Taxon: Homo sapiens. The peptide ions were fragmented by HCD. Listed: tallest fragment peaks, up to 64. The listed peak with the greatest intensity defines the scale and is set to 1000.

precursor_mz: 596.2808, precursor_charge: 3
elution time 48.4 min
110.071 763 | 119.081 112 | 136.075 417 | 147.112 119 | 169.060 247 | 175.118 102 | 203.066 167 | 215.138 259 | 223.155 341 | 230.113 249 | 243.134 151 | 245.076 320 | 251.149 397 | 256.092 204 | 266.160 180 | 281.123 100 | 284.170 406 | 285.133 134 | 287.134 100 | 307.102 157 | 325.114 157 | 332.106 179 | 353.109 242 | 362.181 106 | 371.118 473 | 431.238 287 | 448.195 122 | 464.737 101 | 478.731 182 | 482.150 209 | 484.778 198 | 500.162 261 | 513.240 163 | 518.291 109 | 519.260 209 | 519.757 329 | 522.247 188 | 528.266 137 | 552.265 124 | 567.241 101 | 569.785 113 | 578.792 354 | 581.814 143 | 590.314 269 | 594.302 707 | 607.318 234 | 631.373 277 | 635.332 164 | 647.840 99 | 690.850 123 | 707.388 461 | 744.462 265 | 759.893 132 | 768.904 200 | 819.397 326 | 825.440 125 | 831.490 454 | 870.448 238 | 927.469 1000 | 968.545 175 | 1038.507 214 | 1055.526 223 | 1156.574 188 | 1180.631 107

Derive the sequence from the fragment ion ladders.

Precursor m/z 596.2808 at 3+ works out to 1785.821 Da neutral mass.

Stepping through the y ions from the C-terminus, beginning from water plus a proton (19.018):
y1 147.112: +128.094 = K
y2 284.170: +137.058 = H
y3 431.238: +147.068 = F
y4 594.302: +163.064 = Y
y5 707.388: +113.086 = L/I
y6 870.448: +163.060 = Y
y7 927.469: +57.021 = G
y8 1055.526: +128.057 = Q
y9 1156.574: +101.048 = T
MH+ - last y ion: 630.25 = a stretch that the mass alone does not identify

The steps fix <gap 630.25>TQGYLYFHK, where a mass stands for residues that they leave open. Read L as L or I.

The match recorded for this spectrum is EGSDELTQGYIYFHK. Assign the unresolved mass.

630.25 Da is EGSDEL, whose residues add up to 630.250.
Calculated mass 1785.821 Da; observed 1785.821 Da.

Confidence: 99%
Annotated peaks: 110.071 immonium H, 136.075 immonium Y, 147.112 y(1), 169.060 b(2)-H2O, 203.066 internal SD, 215.138 internal LT, 230.113 internal TQ, 243.134 internal EL, 245.076 internal DE, 256.092 b(3)-H2O, 266.160 y(2)-H2O, 284.170 y(2), 285.133 internal FH, 287.134 internal TQG, 332.106 internal SDE, 371.118 b(4)-H2O, 431.238 y(3), 448.195 internal YFH, 500.162 b(5)-H2O, 519.757 y(8)-NH3 2+, 528.266 y(8) 2+, 569.785 y(9)-H2O 2+, 578.792 y(9) 2+, 594.302 y(4), 635.332 y(10) 2+, 690.850 y(11)-H2O 2+, 707.388 y(5), 870.448 y(6), 927.469 y(7), 1038.507 y(8)-NH3, 1055.526 y(8), 1156.574 y(9)